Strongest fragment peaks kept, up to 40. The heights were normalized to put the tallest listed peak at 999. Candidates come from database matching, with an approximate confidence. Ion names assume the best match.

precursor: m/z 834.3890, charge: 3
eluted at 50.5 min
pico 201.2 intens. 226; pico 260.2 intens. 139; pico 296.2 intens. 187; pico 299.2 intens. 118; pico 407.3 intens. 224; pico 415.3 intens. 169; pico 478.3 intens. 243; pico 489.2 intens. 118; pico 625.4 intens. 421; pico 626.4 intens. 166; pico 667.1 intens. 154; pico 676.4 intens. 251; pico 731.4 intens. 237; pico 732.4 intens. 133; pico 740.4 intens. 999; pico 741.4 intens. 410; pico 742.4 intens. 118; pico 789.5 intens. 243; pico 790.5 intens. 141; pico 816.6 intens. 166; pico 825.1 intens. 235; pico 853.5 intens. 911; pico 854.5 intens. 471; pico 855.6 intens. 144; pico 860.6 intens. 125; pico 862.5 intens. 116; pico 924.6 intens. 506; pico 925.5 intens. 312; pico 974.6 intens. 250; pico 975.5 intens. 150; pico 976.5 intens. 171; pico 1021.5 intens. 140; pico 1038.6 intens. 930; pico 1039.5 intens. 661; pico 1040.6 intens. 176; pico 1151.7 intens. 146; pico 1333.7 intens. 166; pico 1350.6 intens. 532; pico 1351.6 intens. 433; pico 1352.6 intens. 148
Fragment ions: 201.2 [b2], 260.2 [y2], 296.2 [b3-H2O], 407.3 [y3], 415.3 [b4], 478.3 [y4], 625.4 [y5], 626.4 [y5 isotope], 667.1 [b13-H2O++], 731.4 [b7], 740.4 [y6], 741.4 [y6 isotope], 789.5 [b15++], 825.1 [b16++], 853.5 [y7], 854.5 [y7 isotope], 862.5 [b8], 924.6 [y8], 925.5 [y8 isotope], 976.5 [b9], 1021.5 [y9-NH3], 1038.6 [y9], 1039.5 [y9 isotope], 1151.7 [y10], 1350.6 [b13], 1351.6 [b13 isotope]
Likeliest peptide: ISLTNSDMNSDGDINALDFAM[Oxidation]LK
Estimated confidence: 0.99
Close rivals: none
Modified residues: oxidation on M21 | Chemical formula: C104H169N27O40S2 | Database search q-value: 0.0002 | Order taken from the database: I1-S2, L3-T4, N5-D7, S10-D13, L22-K23

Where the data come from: Recorded for this sample: organism: Ruminiclostridium cellulolyticum + Desulfovibrio vulgaris + Methanospirillum hungatei + Methanosaeta concilii; strain: H10 + Hildenborough + JF-1 + GP6; material: cells (quad-culture cell pellet); medium: modified VM medium with 10 g/L cellulose. The digesting enzyme was trypsin. Setup: LTQ Orbitrap Elite, HCD. Fragment masses are of low resolution, good to about 0.5 m/z.